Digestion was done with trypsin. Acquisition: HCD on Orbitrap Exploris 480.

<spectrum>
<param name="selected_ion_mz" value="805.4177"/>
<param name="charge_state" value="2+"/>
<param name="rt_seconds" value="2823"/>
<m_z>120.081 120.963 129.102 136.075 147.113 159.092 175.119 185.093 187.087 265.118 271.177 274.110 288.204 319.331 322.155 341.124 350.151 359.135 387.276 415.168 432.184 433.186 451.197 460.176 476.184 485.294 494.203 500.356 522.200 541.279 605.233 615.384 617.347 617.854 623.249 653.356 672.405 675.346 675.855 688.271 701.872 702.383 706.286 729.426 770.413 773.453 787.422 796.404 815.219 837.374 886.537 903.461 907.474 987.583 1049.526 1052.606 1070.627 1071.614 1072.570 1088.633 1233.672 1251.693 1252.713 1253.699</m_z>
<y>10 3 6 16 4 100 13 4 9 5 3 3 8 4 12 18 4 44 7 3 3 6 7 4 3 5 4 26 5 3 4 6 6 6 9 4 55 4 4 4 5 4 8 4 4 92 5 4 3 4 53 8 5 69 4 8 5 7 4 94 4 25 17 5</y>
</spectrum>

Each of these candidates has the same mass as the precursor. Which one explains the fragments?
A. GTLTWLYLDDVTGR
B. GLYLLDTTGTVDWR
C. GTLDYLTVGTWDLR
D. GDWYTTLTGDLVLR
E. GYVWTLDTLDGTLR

Answer: D, GDWYTTLTGDLVLR. The matched b and y ions number 1 for A, 1 for B, 2 for C, 15 for D and 3 for E.

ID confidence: firm
Fragment matches: Y immonium = 136.075; W immonium = 159.092; y1 = 175.119; int(YT) = 265.118; y2-NH3 = 271.177; y2 = 288.204; int(WY-CO) = 322.155; b3-H2O = 341.124; int(WY) = 350.151; b3 = 359.135; y3 = 387.276; int(WYT-H2O) = 433.186; int(WYT) = 451.197; y9-H2O^2 = 485.294; a4 = 494.203; y4 = 500.356; b4 = 522.200; b5-H2O = 605.233; y5 = 615.384; y11-H2O^2 = 617.347; y11-H2O^2 M+1 = 617.854; b5 = 623.249; y6 = 672.405; b6-H2O = 706.286; y7 = 773.453; parent-H2O^2 = 796.404; b7 = 837.374; y8 = 886.537; y9 = 987.583; y10-H2O = 1070.627; y10-NH3 = 1071.614; y10 = 1088.633; y11 = 1251.693